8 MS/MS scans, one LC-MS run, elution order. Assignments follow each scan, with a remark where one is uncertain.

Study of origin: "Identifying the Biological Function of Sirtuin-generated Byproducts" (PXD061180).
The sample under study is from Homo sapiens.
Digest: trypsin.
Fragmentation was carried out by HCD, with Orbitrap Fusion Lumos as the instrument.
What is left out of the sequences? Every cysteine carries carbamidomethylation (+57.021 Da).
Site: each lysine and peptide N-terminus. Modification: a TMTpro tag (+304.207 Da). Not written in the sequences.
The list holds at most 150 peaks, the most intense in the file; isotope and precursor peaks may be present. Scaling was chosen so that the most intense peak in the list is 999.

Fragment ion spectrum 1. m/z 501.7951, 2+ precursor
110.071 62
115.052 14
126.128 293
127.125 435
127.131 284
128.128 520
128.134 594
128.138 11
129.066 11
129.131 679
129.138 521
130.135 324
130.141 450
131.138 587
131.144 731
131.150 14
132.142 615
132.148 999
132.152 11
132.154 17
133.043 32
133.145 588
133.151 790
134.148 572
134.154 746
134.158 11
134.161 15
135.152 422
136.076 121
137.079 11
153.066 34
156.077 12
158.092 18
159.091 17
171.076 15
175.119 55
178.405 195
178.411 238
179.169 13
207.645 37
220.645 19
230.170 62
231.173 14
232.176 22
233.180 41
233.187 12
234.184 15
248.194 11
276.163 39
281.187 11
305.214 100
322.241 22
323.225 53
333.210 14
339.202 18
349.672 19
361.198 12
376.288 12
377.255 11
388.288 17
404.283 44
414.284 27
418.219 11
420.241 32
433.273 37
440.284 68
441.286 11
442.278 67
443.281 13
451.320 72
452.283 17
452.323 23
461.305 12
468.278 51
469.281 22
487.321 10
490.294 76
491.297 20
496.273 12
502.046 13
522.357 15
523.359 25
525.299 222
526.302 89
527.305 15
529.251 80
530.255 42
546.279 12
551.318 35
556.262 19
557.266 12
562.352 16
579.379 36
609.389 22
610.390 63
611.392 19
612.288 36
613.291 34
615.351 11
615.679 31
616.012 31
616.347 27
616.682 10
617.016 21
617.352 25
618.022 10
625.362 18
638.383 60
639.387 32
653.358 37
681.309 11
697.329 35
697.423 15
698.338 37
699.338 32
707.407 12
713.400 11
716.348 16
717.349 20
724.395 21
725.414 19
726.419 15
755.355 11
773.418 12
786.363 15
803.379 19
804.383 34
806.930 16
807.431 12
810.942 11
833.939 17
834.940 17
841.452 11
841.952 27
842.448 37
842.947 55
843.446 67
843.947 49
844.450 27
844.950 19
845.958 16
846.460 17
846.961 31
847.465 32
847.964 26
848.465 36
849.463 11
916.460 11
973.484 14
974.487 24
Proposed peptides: no confident match

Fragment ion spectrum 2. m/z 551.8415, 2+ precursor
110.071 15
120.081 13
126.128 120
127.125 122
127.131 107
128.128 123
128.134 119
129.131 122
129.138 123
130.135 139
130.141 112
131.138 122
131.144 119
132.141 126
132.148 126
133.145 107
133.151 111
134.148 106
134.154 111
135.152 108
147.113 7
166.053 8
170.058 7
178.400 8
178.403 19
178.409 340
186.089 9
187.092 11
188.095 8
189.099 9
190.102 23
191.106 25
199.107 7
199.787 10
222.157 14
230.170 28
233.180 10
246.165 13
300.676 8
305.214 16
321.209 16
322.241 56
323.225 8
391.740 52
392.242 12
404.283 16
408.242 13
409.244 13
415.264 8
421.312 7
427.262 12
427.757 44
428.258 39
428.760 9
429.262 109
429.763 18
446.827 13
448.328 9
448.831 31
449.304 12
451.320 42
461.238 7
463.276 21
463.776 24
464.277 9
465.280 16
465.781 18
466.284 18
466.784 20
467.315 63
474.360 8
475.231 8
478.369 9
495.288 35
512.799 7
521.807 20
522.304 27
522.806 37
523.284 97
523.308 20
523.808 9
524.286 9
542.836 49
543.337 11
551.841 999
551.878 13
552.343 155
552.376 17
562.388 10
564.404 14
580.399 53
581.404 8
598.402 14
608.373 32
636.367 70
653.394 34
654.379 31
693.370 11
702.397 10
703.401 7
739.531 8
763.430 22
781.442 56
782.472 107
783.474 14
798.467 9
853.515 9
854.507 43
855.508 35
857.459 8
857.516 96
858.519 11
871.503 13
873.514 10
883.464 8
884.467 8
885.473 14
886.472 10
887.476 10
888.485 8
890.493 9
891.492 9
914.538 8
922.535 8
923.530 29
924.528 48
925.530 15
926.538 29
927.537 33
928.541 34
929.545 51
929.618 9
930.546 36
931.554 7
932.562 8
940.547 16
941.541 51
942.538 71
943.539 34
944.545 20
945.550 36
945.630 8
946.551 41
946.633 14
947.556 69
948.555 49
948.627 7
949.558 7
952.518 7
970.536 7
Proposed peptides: unidentified

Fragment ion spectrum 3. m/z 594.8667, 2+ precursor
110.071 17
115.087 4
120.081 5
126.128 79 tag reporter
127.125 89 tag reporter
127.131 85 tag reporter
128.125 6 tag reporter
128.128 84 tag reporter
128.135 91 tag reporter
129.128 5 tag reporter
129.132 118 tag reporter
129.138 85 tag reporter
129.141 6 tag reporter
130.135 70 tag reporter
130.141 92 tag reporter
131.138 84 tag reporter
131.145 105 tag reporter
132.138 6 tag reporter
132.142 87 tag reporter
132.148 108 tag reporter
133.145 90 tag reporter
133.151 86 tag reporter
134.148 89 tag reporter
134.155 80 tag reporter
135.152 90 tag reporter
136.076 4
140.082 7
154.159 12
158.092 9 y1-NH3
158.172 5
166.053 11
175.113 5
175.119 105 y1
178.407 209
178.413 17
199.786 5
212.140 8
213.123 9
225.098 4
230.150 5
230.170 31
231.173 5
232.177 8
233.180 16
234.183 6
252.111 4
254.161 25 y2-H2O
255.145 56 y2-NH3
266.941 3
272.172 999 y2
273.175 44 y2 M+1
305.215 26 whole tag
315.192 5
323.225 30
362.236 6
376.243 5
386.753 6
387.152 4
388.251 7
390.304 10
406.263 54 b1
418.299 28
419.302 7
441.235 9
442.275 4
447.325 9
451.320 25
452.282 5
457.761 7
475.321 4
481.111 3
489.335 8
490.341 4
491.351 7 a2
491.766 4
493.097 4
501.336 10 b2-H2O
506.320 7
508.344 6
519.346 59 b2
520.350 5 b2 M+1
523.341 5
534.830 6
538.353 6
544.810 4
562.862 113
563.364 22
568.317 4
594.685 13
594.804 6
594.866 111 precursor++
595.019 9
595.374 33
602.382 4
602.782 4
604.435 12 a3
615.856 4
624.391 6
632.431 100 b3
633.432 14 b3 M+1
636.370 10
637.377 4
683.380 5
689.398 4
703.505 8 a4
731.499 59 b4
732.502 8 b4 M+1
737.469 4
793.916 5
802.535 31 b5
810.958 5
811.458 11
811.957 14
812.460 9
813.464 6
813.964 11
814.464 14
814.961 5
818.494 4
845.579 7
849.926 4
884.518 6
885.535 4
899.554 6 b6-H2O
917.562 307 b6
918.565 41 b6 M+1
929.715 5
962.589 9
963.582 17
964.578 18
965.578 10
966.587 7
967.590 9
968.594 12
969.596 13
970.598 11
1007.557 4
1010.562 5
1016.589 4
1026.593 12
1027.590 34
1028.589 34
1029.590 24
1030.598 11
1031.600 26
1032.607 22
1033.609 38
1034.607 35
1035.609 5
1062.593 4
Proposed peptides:
1. TLLVADPR (0.95)

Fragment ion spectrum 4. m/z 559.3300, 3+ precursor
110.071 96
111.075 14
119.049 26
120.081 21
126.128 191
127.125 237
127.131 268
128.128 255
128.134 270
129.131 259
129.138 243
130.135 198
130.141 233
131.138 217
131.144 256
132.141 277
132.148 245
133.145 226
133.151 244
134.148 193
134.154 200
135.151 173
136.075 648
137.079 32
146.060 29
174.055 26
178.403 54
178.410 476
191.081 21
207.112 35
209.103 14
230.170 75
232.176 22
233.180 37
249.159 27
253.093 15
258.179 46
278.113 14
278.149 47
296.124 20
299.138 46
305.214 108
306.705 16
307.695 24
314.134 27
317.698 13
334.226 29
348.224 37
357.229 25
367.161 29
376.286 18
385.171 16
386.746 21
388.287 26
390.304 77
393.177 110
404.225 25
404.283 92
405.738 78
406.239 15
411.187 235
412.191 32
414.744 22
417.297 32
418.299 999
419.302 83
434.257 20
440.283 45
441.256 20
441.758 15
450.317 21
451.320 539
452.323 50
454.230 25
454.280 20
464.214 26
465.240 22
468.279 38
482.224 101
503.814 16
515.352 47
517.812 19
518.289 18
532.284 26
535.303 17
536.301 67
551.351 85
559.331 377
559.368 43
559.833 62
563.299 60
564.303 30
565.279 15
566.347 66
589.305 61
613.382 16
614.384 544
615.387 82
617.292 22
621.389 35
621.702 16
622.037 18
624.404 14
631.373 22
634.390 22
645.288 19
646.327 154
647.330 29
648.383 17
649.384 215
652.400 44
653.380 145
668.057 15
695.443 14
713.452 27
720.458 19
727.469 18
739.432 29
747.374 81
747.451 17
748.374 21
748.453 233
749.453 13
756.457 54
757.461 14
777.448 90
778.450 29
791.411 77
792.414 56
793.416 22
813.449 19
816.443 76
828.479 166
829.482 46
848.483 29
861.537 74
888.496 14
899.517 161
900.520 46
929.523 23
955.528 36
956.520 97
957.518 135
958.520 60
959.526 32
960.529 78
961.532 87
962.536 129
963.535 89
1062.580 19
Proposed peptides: no confident match

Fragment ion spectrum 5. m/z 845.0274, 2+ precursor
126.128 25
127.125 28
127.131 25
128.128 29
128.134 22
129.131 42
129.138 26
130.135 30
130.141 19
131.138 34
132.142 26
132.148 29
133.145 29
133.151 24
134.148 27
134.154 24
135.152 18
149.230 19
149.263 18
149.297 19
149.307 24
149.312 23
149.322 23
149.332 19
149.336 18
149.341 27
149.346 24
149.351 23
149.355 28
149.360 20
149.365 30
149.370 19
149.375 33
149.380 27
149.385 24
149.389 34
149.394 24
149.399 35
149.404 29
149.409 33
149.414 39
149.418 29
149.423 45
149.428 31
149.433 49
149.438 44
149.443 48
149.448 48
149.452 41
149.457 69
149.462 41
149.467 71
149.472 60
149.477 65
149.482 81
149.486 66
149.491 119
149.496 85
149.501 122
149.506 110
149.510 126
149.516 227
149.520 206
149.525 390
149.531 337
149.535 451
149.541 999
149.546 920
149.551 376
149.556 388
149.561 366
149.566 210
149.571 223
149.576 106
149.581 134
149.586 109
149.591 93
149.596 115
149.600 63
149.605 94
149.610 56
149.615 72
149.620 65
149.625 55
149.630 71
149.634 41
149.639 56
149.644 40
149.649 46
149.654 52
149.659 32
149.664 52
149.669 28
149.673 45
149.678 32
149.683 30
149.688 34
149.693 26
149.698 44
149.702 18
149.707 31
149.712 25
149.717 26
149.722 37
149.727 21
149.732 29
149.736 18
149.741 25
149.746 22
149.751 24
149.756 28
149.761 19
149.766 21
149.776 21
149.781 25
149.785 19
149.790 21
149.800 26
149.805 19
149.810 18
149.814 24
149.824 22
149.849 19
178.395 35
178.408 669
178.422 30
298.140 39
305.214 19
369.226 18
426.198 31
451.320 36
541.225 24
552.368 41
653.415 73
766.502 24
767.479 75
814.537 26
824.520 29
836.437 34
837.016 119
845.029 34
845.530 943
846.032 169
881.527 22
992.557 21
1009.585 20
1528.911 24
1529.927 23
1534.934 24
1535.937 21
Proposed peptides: not identified

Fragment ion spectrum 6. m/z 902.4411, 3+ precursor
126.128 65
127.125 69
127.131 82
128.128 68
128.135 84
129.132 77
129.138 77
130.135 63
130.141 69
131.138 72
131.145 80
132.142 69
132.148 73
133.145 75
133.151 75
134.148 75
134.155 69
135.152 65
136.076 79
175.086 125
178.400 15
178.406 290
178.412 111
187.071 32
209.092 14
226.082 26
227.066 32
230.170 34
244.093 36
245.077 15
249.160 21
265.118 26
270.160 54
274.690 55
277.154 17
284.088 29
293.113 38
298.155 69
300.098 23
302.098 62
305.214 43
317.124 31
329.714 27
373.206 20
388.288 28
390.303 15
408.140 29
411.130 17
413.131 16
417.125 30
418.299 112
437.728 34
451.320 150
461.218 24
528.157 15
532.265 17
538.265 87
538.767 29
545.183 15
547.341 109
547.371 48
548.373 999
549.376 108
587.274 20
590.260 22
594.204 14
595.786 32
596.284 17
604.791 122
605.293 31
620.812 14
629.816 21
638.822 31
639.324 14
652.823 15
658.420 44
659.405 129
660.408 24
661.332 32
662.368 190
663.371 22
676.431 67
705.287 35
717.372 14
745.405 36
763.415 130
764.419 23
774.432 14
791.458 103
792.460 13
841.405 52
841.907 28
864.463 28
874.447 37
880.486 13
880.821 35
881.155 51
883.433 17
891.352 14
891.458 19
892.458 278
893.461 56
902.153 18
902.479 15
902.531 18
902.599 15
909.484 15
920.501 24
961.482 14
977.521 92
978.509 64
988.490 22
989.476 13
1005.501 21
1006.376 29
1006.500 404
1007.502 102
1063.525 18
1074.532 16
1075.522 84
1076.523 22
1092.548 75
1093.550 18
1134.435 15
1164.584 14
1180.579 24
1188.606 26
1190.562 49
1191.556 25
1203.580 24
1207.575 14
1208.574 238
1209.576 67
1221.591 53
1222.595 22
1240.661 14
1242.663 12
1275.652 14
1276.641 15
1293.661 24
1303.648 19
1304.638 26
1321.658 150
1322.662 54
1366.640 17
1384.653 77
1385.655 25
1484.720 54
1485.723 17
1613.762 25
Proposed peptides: no reliable match

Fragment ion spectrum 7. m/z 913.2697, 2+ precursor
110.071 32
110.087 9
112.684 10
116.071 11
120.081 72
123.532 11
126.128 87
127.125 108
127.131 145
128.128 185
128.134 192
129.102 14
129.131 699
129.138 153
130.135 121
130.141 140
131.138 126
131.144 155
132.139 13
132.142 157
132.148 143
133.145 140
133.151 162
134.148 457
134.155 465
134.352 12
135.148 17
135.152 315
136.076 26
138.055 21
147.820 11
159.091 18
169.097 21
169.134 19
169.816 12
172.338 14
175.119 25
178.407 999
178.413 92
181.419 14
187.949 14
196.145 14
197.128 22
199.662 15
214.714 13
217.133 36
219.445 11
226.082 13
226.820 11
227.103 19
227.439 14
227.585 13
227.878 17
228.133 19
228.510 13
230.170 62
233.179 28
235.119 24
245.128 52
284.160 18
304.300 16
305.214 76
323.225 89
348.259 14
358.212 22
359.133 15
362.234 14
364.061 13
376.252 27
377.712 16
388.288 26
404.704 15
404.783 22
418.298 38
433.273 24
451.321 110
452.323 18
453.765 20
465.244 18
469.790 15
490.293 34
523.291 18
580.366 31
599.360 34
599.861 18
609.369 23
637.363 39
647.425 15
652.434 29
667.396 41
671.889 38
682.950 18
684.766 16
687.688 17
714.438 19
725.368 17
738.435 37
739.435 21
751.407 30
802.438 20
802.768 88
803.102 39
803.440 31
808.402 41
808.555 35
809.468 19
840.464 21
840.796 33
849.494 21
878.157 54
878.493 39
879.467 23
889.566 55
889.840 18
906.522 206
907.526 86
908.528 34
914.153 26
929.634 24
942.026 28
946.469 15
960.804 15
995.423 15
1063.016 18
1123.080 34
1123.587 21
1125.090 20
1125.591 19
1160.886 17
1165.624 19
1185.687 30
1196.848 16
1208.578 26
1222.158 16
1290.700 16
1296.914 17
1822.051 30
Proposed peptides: none found

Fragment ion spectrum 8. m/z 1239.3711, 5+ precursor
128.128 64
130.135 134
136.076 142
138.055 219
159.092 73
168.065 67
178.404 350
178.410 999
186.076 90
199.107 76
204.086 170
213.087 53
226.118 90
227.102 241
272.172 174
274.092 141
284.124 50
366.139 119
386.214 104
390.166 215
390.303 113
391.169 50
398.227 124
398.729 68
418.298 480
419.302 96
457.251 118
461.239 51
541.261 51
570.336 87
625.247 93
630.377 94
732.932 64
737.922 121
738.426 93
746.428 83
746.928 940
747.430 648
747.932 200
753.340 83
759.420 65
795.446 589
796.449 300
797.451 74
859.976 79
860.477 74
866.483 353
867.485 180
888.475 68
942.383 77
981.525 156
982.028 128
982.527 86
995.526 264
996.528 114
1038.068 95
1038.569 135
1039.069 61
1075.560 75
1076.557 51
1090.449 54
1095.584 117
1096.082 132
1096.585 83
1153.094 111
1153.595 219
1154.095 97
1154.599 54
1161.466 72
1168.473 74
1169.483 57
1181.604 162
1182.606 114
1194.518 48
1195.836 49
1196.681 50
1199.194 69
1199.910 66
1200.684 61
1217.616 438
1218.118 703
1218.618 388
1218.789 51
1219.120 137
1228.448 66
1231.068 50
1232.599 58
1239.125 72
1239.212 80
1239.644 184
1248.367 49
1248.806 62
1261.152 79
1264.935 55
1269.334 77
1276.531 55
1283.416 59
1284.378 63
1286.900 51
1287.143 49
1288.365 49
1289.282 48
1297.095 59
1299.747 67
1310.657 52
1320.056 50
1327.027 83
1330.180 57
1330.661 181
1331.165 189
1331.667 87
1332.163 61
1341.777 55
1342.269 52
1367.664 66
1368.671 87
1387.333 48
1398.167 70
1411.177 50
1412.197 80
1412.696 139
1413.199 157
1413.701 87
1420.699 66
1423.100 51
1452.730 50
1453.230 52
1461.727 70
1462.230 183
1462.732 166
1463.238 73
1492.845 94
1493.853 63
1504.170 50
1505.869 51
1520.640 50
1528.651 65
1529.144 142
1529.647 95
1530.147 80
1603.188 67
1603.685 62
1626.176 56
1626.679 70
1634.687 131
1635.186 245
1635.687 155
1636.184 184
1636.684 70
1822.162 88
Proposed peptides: none found